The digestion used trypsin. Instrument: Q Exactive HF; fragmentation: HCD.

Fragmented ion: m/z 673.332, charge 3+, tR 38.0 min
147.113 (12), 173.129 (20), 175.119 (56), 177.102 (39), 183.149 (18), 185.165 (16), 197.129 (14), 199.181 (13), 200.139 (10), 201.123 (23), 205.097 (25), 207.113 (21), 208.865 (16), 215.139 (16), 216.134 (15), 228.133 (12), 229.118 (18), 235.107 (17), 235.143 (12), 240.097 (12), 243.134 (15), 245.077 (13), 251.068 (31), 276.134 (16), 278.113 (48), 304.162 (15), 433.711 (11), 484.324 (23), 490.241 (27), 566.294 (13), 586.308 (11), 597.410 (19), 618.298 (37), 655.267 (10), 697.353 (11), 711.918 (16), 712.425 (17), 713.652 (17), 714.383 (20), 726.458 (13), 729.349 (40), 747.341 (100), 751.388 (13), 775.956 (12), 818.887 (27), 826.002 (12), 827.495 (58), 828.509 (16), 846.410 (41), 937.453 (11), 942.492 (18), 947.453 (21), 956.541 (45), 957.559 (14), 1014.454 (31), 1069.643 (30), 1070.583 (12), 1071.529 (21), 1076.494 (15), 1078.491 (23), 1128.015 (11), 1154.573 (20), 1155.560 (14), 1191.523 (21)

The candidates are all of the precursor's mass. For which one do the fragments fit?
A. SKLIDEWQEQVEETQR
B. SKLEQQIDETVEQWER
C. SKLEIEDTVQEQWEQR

B = SKLEQQIDETVEQWER. Number of matched b and y ions: 2 for A, 14 for B and 3 for C.

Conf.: 99%
Fragment matches:
175.12  y1
216.13  b2
304.16  y2
490.24  y3
586.31  b5
618.30  y4
697.35  b6-NH3
714.38  b6
747.34  y5
846.41  y6
942.49  b8
947.45  y7
1071.53  b9
1076.49  y8
1154.57  b10-H2O
1155.56  b10-NH3
1191.52  y9